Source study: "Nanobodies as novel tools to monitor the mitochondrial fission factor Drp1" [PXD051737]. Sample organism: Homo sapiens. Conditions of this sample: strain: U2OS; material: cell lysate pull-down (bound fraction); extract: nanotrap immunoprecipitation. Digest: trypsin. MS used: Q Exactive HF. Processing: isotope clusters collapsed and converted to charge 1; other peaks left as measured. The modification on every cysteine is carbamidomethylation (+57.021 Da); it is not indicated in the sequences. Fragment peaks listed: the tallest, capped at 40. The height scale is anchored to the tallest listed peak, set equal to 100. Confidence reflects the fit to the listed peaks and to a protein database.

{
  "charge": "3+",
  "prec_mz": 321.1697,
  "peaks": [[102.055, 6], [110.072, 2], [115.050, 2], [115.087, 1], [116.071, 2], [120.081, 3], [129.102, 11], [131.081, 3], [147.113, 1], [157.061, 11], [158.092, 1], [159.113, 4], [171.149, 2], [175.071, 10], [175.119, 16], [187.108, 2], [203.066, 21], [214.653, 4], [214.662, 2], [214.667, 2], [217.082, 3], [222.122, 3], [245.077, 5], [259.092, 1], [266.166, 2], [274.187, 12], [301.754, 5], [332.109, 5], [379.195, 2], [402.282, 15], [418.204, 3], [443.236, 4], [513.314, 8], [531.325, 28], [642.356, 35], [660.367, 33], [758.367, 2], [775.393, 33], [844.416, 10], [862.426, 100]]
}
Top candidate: VSDEEKVR (99%)
PTMs: none
Source protein: F-actin-capping protein subunit alpha-1 (CAPZA1, P52907)
Observed mass: 960.487 Da
Stretches of unproven order: none
Annotation:
y(7)	862.43
y(5)-H2O	642.36
y(5)	660.37
y(6)	775.39
y(4)	531.33
internal SD	203.07
y(1)	175.12
y(3)	402.28
y(2)	274.19
internal SD-CO	175.07
y(7)-H2O	844.42
y(4)-H2O	513.31
imm(E)	102.06
internal DE	245.08
internal SDE	332.11
a(2)	159.11
internal DE-CO	217.08
y(6)-NH3	758.37
y(4)++	266.17
b(2)	187.11
y(6)-H2O++	379.20
y(1)-NH3	158.09
internal EE	259.09